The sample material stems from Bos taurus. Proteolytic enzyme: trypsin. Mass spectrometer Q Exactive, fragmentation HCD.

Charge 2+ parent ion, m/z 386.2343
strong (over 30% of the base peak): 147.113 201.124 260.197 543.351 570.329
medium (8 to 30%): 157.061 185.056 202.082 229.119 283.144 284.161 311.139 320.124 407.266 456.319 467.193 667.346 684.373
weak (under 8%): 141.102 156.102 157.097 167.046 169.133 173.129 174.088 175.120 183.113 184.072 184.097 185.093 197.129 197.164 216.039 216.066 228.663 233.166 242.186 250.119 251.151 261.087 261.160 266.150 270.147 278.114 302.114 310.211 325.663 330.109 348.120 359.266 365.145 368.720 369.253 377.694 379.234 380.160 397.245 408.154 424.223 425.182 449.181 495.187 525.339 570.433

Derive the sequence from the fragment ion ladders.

The neutral mass calculated from the precursor m/z 386.2343 and charge 2+ is 770.454 Da.

The y ladder begins at 19.018 (water plus a proton) and is read from the C-terminus:
y1 147.113: +128.095 = K
y2 260.197: +113.084 = L/I
y3 359.266: +99.069 = V
y4 456.319: +97.053 = P
y5 543.351: +87.032 = S
From the final y ion to the whole peptide (MH+): 228.11 = possibly D + L/I, or E + V, or M + P

Combined: [228.11]SPVLK. These steps give only the mass of each gap. L is written for L/I.

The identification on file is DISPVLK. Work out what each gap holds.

228.11: DI, 228.111 by calculation
Peptide mass: 770.454 Da (calculated).

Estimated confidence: fairly confident
Fragment ions: 147.113 is y1, 157.097 is internal-SP-CO, 169.133 is internal-PV-CO, 185.093 is internal-SP, 197.129 is internal-PV, 201.124 is a2, 228.663 is y4++, 229.119 is b2, 242.186 is y2-H2O, 260.197 is y2, 266.150 is internal-SPV-H2O, 284.161 is internal-SPV, 310.211 is internal-PVL, 359.266 is y3, 397.245 is internal-ISPV, 456.319 is y4, 525.339 is y5-H2O, 543.351 is y5